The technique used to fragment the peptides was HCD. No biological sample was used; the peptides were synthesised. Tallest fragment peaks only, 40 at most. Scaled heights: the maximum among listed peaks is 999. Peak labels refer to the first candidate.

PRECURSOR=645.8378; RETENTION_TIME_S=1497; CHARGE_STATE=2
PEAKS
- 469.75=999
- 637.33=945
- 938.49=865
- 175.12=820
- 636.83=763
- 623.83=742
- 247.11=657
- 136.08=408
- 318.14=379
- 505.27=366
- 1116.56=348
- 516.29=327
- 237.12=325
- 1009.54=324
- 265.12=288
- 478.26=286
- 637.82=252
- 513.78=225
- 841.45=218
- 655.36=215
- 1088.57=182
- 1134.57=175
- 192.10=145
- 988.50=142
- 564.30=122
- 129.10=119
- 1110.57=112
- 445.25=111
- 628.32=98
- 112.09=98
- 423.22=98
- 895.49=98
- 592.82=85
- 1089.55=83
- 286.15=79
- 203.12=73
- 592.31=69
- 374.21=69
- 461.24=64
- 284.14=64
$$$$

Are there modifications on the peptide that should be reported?
None to report.

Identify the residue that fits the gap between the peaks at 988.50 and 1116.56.
That is a gap of 128.06, so it matches glutamine (Q) (residue mass 128.06).

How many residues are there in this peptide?
11 residues.

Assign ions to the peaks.
112.09: Imm-R-NH3; 136.08: Imm-Y; 175.12: y1+; 237.12: a2+; 247.11: b2-H2O+; 265.12: b2+; 284.14: internal-PW; 286.15: y2-NH3+; 318.14: b3-H2O+; 374.21: y3+; 445.25: y4+; 469.75: y8-NH3++; 478.26: y8++; 505.27: y9-NH3++; 513.78: y9++; 516.29: y5+; 564.30: y10++; 636.83: prec-H2O++; 637.33: prec-NH3++; 655.36: y6-NH3+; 841.45: y7-NH3+; 938.49: y8-NH3+; 988.50: b9+; 1009.54: y9-NH3+; 1110.57: y10-NH3+; 1116.56: b10+

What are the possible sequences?
YTAPWRAAAQR - 99%